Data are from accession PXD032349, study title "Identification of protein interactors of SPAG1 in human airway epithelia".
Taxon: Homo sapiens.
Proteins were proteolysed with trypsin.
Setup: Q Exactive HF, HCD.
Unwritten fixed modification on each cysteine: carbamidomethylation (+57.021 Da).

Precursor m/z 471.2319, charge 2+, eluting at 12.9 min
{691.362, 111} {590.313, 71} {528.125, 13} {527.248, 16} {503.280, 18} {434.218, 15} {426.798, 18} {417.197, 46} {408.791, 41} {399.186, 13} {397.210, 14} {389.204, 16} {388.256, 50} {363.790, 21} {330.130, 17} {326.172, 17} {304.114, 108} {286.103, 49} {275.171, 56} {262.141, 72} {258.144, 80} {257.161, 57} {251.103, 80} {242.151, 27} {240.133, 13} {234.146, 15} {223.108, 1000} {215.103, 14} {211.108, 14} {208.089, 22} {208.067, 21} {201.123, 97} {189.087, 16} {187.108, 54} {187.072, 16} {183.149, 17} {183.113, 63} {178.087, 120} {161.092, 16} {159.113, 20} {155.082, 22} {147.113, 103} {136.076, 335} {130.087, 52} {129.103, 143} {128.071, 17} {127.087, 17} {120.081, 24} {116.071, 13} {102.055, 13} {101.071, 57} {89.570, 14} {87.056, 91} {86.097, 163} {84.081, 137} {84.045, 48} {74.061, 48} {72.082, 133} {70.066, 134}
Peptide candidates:
1) SYTSDLQK [almost certain]
PTMs: none
Theoretical neutral mass: 940.4502 Da
Explained intensity: 70%
Protein: LIM domain only protein 7 (LMO7, Q8WWI1)
Organism: Homo sapiens
Precursor neutral mass: 940.449 Da
Matched peaks: 147.113 = y1, 275.171 = y2, 388.256 = y3, 503.280 = y4, 590.313 = y5, 691.362 = y6, 251.103 = b2, 129.103 = y1-H2O, 130.087 = y1-NH3, 257.161 = y2-H2O, 258.144 = y2-NH3, 223.108 = a2, 161.092 = internal TS-CO, 189.087 = internal TS, 242.151 = internal LQ, 286.103 = internal TSD-H2O, 304.114 = internal TSD, 417.197 = internal TSDL, 74.061 = imm(T), 84.045 = imm(Q-NH3), 84.081 = imm(K-NH3), 86.097 = imm(L/I), 101.071 = imm(Q), 136.076 = imm(Y)